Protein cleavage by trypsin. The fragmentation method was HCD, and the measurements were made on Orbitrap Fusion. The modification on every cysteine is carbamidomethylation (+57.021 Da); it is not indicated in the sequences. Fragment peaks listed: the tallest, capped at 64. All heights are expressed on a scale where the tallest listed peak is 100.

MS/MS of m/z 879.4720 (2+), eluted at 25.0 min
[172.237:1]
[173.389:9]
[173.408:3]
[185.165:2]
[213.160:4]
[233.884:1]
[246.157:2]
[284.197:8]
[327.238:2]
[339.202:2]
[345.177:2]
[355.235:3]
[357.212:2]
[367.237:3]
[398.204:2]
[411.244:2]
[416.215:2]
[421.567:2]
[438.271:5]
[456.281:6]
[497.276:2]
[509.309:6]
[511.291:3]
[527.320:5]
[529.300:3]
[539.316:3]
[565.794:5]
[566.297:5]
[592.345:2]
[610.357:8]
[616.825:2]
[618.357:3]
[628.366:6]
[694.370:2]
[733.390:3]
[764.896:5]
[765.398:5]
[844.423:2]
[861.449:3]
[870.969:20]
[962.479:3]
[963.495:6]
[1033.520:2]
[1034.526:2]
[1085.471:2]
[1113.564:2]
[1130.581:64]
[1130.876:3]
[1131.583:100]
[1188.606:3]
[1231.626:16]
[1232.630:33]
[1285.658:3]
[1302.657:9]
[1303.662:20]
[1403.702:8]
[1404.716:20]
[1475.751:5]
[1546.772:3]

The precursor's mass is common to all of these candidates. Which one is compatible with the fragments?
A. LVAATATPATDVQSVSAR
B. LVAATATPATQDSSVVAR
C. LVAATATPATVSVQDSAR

Candidate B: LVAATATPATQDSSVVAR. Counting the matched b and y ions gives 15 for A, 17 for B and 15 for C.

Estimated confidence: 99%
What each peak is:
246.157  y2
618.357  y6
733.390  y7
861.449  y8
962.479  y9
1033.520  y10
1130.581  y11
565.794  y11^2+
1231.626  y12
1302.657  y13
1403.702  y14
213.160  b2
284.197  b3
355.235  b4
456.281  b5
527.320  b6
628.366  b7
844.423  y8-17
1113.564  y11-17
438.271  b5-18
509.309  b6-18
610.357  b7-18
185.165  a2
327.238  a4
870.969  precursor-17^2+
345.177  internal ATAT
357.212  internal SVVA
398.204  internal PATQ
566.297  y11^2+ isotope
1034.526  y10 isotope